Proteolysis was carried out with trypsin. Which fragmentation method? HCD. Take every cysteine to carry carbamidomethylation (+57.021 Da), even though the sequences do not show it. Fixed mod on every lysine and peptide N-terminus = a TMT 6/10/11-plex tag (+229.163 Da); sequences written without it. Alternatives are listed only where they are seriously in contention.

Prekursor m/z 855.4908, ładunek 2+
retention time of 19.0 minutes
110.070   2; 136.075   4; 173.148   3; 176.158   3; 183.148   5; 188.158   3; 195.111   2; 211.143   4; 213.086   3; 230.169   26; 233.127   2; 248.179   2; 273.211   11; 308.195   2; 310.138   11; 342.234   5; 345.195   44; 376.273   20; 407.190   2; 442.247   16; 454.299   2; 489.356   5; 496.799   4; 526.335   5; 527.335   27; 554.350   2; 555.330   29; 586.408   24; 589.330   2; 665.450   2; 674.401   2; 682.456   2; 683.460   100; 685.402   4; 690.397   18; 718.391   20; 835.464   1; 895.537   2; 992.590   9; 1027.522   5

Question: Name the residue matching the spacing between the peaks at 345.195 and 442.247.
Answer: The observed gap, 97.052, agrees with the residue mass of proline (P), 97.053.

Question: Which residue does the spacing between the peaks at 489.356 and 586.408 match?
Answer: Taking the difference yields 97.052, in agreement with proline (P), residue mass 97.053.

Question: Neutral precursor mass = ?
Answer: 1708.967 Da. Working: subtract the proton mass 1.00728 from the m/z, then multiply by 2.

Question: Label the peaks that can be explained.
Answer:
m/z 376.273: y1 +K
m/z 489.356: y2 +I
m/z 586.408: y3 +P
m/z 683.460: y4 +P
m/z 895.537: y6 +PD
m/z 992.590: y7 +P
m/z 496.799: y7^2+
m/z 345.195: b1 +D
m/z 442.247: b2 +P
m/z 555.330: b3 +I
m/z 718.391: b4 +Y
m/z 1027.522: b7 +PPD
m/z 665.450: y4-H2O
m/z 527.335: a3
m/z 690.397: a4
m/z 183.148: internal PI-CO
m/z 195.111: internal PP
m/z 211.143: internal PI
m/z 213.086: internal PD
m/z 308.195: internal PPI
m/z 310.138: internal PPD
m/z 407.190: internal PPDP
m/z 136.075: immonium Y
m/z 230.169: whole tag

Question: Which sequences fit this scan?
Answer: DPIYPPDPPIK, 0.99

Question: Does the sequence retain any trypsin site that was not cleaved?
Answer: No, none.